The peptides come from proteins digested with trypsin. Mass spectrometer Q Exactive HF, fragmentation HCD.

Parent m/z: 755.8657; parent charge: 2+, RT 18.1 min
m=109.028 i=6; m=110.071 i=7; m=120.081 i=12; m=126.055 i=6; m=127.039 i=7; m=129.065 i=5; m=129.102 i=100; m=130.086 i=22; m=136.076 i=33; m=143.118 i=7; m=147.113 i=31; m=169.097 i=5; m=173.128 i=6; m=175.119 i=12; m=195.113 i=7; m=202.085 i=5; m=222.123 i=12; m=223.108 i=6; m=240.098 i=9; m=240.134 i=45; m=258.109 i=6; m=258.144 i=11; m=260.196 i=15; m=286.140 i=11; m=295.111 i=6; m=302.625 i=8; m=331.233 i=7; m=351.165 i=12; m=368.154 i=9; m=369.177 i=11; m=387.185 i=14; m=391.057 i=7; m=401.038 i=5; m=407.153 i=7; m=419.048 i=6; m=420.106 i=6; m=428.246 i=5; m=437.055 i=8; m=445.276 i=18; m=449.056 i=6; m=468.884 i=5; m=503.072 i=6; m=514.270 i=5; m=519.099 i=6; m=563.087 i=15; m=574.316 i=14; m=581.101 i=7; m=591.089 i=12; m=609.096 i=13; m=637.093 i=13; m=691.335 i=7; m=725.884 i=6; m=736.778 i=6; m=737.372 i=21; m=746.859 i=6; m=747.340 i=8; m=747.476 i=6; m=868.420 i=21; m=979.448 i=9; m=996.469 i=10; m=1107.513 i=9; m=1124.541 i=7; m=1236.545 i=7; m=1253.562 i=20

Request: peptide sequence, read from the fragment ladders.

Precursor m/z 755.8657, charge 2+, neutral mass 1509.717 Da.

Starting from water plus a proton (19.018), the y series reads from the C-terminus:
y1 147.113: +128.095 = K
y2 260.196: +113.083 = L/I
y3 331.233: +71.037 = A
y4 445.276: +114.043 = N
y5 574.316: +129.040 = E
y6 737.372: +163.056 = Y
y7 868.420: +131.048 = M
y8 996.469: +128.049 = Q
y9 1124.541: +128.072 = Q
From the final y ion to the full peptide (MH+): 386.18 = a gap, not read here

b-ion ladder, read starting at the N-terminus, from a single proton (1.007):
b2 258.144: +257.137 = a gap that fits E + K, or R + T (order open)
b3 387.185: +129.041 = E

From these steps alone: <257.137>EQQMYENALK. L = Leu or Ile.

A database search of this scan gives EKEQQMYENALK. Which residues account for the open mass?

257.137 = EK (calculated 257.138)
Peptide mass: 1509.713 Da (calculated).

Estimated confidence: secure, 99%
Peak identities:
147.113  y1
260.196  y2
331.233  y3
445.276  y4
574.316  y5
737.372  y6
868.420  y7
996.469  y8
1124.541  y9
1253.562  y10
691.335  y11^2
258.144  b2
387.185  b3
129.102  y1-H2O
130.086  y1-NH3
428.246  y4-NH3
979.448  y8-NH3
1107.513  y9-NH3
1236.545  y10-NH3
240.134  b2-H2O
369.177  b3-H2O
746.859  precursor-H2O^2
747.340  precursor-NH3^2
240.098  internal EQ-H2O
258.109  internal EQ
295.111  internal MY
407.153  internal YEN
136.076  immonium Y